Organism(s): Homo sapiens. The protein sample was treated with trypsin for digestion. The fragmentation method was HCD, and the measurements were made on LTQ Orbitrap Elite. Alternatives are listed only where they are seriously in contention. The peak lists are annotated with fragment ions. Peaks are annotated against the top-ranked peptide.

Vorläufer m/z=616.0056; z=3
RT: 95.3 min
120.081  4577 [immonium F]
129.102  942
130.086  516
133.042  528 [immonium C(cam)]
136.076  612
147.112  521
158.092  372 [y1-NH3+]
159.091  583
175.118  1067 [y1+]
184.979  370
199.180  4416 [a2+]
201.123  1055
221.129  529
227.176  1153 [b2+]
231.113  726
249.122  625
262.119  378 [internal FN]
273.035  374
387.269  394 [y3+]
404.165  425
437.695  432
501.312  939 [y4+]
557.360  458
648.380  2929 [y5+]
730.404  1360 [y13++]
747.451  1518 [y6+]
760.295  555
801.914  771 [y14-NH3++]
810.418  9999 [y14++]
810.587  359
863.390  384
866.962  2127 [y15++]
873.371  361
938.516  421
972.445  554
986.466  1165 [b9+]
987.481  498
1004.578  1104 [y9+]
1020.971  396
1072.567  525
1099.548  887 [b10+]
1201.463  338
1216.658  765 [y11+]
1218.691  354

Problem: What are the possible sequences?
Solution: LIC[+57.0215]SRPDSGLVFNVLR (confidence 99%)

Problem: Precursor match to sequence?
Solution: m/z calculated: 616.0050. Resulting error: +1.0 ppm.

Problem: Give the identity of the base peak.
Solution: The peak at m/z 810.418 is y14++: the last 14 residues (CSRPDSGLVFNVLR), charge 2+.

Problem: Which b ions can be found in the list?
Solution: b2, b9 and b10.